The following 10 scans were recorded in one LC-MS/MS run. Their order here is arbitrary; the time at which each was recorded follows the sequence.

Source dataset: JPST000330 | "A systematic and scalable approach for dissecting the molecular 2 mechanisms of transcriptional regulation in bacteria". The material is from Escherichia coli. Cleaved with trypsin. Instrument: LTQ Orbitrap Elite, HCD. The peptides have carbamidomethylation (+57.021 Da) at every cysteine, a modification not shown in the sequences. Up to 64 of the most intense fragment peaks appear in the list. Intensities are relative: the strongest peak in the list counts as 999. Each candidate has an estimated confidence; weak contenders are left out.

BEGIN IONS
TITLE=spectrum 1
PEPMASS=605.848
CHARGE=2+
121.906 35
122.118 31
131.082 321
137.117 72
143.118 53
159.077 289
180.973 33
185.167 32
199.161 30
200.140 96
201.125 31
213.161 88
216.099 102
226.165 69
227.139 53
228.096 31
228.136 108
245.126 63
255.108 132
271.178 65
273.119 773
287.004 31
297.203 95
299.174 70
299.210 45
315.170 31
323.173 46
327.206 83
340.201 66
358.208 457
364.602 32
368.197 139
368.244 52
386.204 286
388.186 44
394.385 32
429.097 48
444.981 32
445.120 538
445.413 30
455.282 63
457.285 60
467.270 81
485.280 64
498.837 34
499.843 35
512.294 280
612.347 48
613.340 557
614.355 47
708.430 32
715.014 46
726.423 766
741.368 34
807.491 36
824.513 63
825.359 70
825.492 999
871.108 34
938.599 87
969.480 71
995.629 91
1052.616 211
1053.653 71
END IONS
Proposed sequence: SAGGIVLTGSAAAK[Label:13C(6)15N(2)]
Probability: 99%
What each peak is:
y2	226.165
y3	297.203
y4	368.244
y6	512.294
y7	613.340
y8	726.423
y9	825.492
y12	1052.616
b2	159.077
b3	216.099
b4	273.119
b5	386.204
b6	485.280
y1-H2O	137.117
y9-H2O	807.491
b4-H2O	255.108
b5-H2O	368.197
b6-H2O	467.270
a2	131.082
a4	245.126
a5	358.208
internal IV-CO	185.167
internal IV	213.161
internal GGI	228.136
internal AGGI	299.174
internal GGIV	327.206
Recorded at 30.9 min

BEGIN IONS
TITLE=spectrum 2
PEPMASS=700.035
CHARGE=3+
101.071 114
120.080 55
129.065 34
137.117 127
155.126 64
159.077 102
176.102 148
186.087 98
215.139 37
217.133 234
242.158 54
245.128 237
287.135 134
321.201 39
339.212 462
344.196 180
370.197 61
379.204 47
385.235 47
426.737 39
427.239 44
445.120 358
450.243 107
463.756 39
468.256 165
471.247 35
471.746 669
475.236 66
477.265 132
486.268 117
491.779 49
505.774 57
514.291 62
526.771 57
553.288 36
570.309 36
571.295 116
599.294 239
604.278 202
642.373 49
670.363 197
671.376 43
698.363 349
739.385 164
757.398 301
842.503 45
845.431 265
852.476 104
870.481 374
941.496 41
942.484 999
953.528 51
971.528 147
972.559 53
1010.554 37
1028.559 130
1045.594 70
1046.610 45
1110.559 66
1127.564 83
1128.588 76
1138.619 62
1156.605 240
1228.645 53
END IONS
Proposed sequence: K[Label:13C(6)15N(2)]FTGEVSLTGQPFVMEPSK[Label:13C(6)15N(2)]
Probability: 99%
What each peak is:
y1	155.126
y2	242.158
y3	339.212
y4	468.256
y5	599.294
y6	698.363
y7	845.431
y8	942.484
y8 2+	471.746
y10	1127.564
b3	385.235
b5	571.295
b6	670.363
b7	757.398
b7 2+	379.204
b8	870.481
b9	971.528
b9 2+	486.268
b10	1028.559
b11	1156.605
y1-H2O	137.117
y3-H2O	321.201
y4-H2O	450.243
y9-H2O 2+	526.771
b5-H2O	553.288
b7-H2O	739.385
b7-H2O 2+	370.197
b8-H2O	852.476
b8-H2O 2+	426.737
b9-H2O 2+	477.265
b10-H2O 2+	505.774
a6	642.373
internal TG	159.077
internal GQ	186.087
internal LT	215.139
internal PF-CO	217.133
internal PF	245.128
internal TGQ	287.135
internal PFV	344.196
internal PFVM	475.236
internal PFVME	604.278
immonium Q	101.071
immonium F	120.080
Recorded at 50.1 min

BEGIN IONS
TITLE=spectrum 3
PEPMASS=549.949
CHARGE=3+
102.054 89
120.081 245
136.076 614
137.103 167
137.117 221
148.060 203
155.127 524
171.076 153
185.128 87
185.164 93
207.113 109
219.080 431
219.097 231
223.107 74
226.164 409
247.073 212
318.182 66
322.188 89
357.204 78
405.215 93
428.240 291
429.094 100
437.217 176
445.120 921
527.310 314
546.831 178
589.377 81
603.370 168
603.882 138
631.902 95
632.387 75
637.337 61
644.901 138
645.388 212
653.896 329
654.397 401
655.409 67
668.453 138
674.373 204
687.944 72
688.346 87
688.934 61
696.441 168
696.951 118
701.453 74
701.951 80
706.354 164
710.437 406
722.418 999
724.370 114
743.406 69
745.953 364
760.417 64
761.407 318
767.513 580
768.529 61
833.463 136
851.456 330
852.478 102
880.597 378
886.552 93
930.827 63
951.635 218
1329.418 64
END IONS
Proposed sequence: IAHDISSYSFVAMAK[Label:13C(6)15N(2)]
Probability: 99%
What each peak is:
y1	155.127
y2	226.164
y3	357.204
y4	428.240
y5	527.310
y6	674.373
y7	761.407
b2	185.128
b3	322.188
b4	437.217
b6	637.337
b7	724.370
y1-H2O	137.117
y7-H2O	743.406
b7-H2O	706.354
internal FVA	318.182
internal SFVA	405.215
immonium F	120.081
immonium Y	136.076
Recorded at 46.9 min

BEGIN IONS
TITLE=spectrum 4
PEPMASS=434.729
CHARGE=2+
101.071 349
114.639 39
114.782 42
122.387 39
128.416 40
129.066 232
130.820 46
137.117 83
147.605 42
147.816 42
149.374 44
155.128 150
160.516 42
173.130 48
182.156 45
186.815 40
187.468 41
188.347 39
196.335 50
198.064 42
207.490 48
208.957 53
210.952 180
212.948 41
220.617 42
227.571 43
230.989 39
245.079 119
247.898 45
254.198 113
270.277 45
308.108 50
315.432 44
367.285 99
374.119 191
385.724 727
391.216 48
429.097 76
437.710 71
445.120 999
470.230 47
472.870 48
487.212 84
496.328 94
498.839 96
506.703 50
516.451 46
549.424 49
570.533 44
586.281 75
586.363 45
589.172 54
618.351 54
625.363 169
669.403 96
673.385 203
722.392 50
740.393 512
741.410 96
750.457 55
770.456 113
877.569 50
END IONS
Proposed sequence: GADEELVK[Label:13C(6)15N(2)]
Probability: 99%
What each peak is:
y1	155.128
y2	254.198
y3	367.285
y4	496.328
y5	625.363
y6	740.393
b2	129.066
y1-H2O	137.117
y6-H2O	722.392
a2	101.071
internal DEE	374.119
Recorded at 18.6 min

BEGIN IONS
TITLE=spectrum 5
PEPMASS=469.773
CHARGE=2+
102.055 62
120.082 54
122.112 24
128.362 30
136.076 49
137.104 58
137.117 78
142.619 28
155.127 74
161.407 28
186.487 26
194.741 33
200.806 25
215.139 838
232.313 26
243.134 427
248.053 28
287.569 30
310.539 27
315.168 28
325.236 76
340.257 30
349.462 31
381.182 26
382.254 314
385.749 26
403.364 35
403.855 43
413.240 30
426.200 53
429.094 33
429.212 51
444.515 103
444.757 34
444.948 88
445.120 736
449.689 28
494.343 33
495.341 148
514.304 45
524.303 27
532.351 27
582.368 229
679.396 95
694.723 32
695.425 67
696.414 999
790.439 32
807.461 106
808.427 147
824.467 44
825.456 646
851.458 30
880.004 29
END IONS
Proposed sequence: LENSLGGIK[Label:13C(6)15N(2)]
Probability: 99%
What each peak is:
y1	155.127
y3	325.236
y4	382.254
y5	495.341
y6	582.368
y7	696.414
y8	825.456
b2	243.134
y1-H2O	137.117
y8-NH3	808.427
b4-H2O	426.200
a2	215.139
internal NSL	315.168
immonium E	102.055
Recorded at 27.1 min

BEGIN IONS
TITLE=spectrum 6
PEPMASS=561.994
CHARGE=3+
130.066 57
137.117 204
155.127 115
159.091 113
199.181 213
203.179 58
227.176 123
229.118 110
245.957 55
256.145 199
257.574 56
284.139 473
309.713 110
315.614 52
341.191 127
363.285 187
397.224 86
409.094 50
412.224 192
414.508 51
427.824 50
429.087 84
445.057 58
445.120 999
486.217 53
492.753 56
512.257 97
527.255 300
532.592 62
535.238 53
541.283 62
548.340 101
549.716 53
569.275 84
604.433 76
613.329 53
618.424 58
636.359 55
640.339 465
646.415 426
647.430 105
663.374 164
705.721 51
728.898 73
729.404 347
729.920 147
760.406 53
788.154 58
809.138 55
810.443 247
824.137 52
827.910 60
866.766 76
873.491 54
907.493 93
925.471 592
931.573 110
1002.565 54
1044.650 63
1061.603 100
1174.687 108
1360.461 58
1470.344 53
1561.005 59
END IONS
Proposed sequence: K[Label:13C(6)15N(2)]LLPWIDGLLDAGEK[Label:13C(6)15N(2)]
Probability: 99%
What each peak is:
y1	155.127
y3	341.191
y4	412.224
y5	527.255
y6	640.339
y8	810.443
y9	925.471
b3	363.285
b5	646.415
y1-H2O	137.117
a5	618.424
internal LPW	397.224
internal PWIDG	569.275
immonium W	159.091
Recorded at 67.6 min

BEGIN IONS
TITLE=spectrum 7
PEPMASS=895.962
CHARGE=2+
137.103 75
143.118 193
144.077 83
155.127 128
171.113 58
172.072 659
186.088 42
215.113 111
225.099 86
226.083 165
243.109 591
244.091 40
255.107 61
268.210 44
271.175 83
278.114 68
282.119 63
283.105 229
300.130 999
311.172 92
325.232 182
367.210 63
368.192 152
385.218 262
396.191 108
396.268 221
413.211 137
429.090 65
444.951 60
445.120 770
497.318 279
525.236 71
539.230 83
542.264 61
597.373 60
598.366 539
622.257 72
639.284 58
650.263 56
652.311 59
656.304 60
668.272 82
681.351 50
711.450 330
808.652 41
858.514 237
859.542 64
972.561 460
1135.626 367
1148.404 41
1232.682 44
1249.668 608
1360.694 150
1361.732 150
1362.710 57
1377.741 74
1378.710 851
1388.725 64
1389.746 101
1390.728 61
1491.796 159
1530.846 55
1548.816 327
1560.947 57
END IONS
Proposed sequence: NGAGIENYNFITTAGLK[Label:13C(6)15N(2)]
Probability: 99%
What each peak is:
y1	155.127
y2	268.210
y3	325.232
y4	396.268
y5	497.318
y6	598.366
y7	711.450
y8	858.514
y9	972.561
y10	1135.626
y11	1249.668
y12	1378.710
y13	1491.796
y14	1548.816
b2	172.072
b3	243.109
b4	300.130
b5	413.211
b7	656.304
y12-H2O	1360.694
y12-NH3 2+	681.351
b3-H2O	225.099
b3-NH3	226.083
b4-H2O	282.119
b4-NH3	283.105
b5-NH3	396.191
a2	144.077
a3	215.113
a5	385.218
internal GI-CO	143.118
internal GI	171.113
internal GAG	186.088
internal EN	244.091
internal NY	278.114
Recorded at 54.7 min

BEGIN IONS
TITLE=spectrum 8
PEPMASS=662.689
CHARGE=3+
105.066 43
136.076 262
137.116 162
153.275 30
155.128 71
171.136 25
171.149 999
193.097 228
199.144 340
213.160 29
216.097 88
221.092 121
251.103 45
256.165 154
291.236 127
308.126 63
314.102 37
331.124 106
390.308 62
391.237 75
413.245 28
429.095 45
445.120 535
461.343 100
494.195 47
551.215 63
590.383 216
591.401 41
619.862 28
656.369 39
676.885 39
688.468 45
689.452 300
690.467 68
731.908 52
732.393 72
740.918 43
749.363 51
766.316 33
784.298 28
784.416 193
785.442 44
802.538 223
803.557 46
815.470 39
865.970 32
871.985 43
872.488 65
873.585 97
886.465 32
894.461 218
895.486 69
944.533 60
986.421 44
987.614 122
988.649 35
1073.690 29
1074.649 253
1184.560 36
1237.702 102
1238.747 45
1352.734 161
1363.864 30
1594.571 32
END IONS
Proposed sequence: VVGYSQDYSNAIVEAVK[Label:13C(6)15N(2)]K[Label:13C(6)15N(2)]
Probability: 99%
What each peak is:
y1	155.128
y2	291.236
y3	390.308
y4	461.343
y5	590.383
y6	689.452
y7	802.538
y8	873.585
y9	987.614
y10	1074.649
y11	1237.702
y12	1352.734
y14 2+	784.416
y16 2+	894.461
b2	199.144
b3	256.165
y1-H2O	137.116
y13-H2O 2+	731.908
y13-NH3 2+	732.393
a2	171.149
internal GY-CO	193.097
internal IV	213.160
internal SQ	216.097
internal GY	221.092
internal YS	251.103
internal GYS	308.126
internal SQD	331.124
immonium Y	136.076
Recorded at 46.0 min

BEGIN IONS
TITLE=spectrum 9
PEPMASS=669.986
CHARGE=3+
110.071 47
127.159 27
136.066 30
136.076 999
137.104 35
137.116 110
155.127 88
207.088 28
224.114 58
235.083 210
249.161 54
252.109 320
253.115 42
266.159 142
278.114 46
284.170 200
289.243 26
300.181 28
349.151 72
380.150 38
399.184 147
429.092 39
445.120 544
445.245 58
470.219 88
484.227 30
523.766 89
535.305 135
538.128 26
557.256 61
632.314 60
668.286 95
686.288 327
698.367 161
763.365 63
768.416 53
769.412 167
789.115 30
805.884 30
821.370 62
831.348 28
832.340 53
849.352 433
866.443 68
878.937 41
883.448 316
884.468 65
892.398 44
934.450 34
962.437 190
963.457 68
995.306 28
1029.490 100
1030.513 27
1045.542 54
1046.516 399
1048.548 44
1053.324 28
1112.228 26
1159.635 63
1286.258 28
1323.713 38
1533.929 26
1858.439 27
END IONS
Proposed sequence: NHFASEYIYNAYK[Label:13C(6)15N(2)]DEK[Label:13C(6)15N(2)]
Probability: 99%
What each peak is:
y1	155.127
y2	284.170
y4	535.305
y5	698.367
y6	769.412
y7	883.448
y8	1046.516
y8 2+	523.766
y14 2+	878.937
b2	252.109
b3	399.184
b4	470.219
b5	557.256
b6	686.288
b7	849.352
b8	962.437
y1-H2O	137.116
y2-H2O	266.159
y8-NH3	1029.490
b2-NH3	235.083
b6-H2O	668.286
b7-H2O	831.348
b7-NH3	832.340
a2	224.114
internal YN	278.114
internal YK[Label:13C(6)15N(2)]	300.181
internal YNA	349.151
immonium H	110.071
immonium Y	136.076
Recorded at 38.3 min

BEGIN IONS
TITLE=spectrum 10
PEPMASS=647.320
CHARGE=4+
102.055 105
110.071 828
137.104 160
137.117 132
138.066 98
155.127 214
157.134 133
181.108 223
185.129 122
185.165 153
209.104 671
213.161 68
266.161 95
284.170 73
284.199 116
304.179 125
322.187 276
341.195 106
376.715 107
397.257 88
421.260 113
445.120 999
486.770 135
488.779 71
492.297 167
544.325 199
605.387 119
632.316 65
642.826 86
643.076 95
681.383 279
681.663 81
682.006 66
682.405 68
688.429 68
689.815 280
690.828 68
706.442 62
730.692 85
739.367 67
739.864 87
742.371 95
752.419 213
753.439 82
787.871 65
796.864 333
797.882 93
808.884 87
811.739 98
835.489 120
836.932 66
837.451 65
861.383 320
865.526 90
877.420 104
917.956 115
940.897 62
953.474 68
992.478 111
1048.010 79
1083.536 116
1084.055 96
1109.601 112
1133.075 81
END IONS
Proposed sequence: HAIVAITEHMCDVDELAHFIEK[Label:13C(6)15N(2)]
Probability: 99%
What each peak is:
y1	155.127
y2	284.170
y3	397.257
y4	544.325
y5	681.383
y5 2+	341.195
y6	752.419
y6 2+	376.715
y17 2+	1048.010
b2	209.104
b3	322.187
b4	421.260
b5	492.297
b6	605.387
b9 2+	486.770
b12 2+	689.815
b14 2+	796.864
b15 2+	861.383
b18 3+	681.663
y1-H2O	137.117
y2-H2O	266.161
y8-H2O 2+	488.779
b3-H2O	304.179
b14-H2O 2+	787.871
a2	181.108
precursor-H2O 4+	642.826
internal AI-CO	157.134
internal AI	185.129
internal IV-CO	185.165
internal IV	213.161
internal AIV	284.199
immonium E	102.055
immonium H	110.071
precursor-H2O 4+ 13C	643.076
Recorded at 59.2 min